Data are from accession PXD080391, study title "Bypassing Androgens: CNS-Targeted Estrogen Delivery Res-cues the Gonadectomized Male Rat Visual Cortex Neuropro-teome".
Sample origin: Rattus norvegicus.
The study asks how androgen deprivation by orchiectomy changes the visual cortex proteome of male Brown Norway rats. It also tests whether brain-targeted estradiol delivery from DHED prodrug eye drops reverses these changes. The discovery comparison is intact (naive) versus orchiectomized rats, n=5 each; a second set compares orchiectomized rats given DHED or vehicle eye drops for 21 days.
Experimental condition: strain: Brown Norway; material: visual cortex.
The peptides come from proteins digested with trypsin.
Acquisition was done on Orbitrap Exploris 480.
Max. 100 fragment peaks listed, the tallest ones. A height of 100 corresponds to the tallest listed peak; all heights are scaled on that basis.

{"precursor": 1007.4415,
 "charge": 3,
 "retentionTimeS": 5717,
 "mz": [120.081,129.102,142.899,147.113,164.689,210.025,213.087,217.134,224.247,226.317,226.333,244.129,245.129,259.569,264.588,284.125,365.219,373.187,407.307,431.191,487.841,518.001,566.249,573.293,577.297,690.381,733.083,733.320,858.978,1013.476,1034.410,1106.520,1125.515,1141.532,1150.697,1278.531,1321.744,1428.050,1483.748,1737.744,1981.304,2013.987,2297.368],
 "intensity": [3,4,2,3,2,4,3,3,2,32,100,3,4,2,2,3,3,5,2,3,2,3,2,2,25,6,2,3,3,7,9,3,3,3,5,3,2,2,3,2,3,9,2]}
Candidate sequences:
  TDDKIC[Carbamidomethyl]DADPFQMENVQC[Carbamidomethyl]YLPDAFK | 90%
Mods: carbamidomethylation on C6 and carbamidomethylation on C18
Molecular formula: C130H194N32O45S3
Precursor error: -0.4 ppm
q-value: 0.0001
Protein: Adhesion G protein-coupled receptor L1 (Adgrl1, O88917)
Position in protein: 66-90
Organism: Rattus norvegicus
Measured neutral mass: 3019.303 Da
What each peak is: y5 at 577.297 | b9 at 1034.410 | y8 at 1013.476 | y6 at 690.381 | PFQ internal at 373.187 | y1-H2O at 129.102 | y3 at 365.219 | ADP internal at 284.125 | ADPF internal at 431.191 | b6 at 733.320 | y1 at 147.113 | y9 at 1141.532 | b11 at 1278.531 | imm. F at 120.081 | b5 at 573.293